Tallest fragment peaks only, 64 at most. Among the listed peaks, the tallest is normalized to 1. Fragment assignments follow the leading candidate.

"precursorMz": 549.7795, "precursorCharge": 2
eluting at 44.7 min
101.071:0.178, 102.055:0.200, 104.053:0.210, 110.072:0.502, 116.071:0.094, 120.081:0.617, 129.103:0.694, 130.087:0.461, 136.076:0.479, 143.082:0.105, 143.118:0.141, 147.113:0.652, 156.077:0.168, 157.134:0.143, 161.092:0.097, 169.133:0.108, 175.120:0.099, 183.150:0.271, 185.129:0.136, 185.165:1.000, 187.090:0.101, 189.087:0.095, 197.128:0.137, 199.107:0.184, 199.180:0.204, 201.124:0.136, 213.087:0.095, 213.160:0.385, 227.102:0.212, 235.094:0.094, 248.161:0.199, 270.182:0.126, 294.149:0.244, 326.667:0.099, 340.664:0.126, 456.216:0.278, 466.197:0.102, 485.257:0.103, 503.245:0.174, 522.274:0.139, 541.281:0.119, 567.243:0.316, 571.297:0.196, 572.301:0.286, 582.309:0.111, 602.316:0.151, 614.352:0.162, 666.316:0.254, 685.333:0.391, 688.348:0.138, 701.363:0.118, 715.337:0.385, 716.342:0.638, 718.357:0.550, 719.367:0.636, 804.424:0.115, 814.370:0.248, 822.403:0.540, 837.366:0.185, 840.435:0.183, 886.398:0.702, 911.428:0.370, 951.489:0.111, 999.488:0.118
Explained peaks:
| m/z | ion |
|---|---|
| 147.113 | y1 +K |
| 294.149 | y2 +M[Oxidation] |
| 466.197 | y4 +GD |
| 567.243 | y5 +T |
| 666.316 | y6 +V |
| 886.398 | y8 +GY |
| 999.488 | y9 +L |
| 213.160 | b2 +VL |
| 270.182 | b3 +G |
| 129.103 | y1-H2O |
| 130.087 | y1-NH3 |
| 503.245 | y5-CH4SO |
| 602.316 | y6-CH4SO |
| 822.403 | y8-CH4SO |
| 185.165 | a2 |
| 104.053 | immonium M |
| 136.076 | immonium Y |
Hits:
  VLGYVTGDM[Oxidation]K | 0.99
PTMs: oxidation on M9; Theoretical neutral mass: 1097.5427 Da; Precursor mass error: +1.6 ppm; Matched intensity: 40%; Bonds covered: 8 of 9; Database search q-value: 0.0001; Source protein: Urea transporter 1 (Slc14a1, Q8VHL0); Residues: 29-38; Protein's organism: Mus musculus; Precursor neutral mass: 1097.544 Da

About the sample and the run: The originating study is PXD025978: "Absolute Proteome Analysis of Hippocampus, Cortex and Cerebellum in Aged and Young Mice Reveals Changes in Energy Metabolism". Sample organism: Mus musculus. Proteins were digested with trypsin. Acquisition details: instrument Q Exactive HF, fragmentation HCD.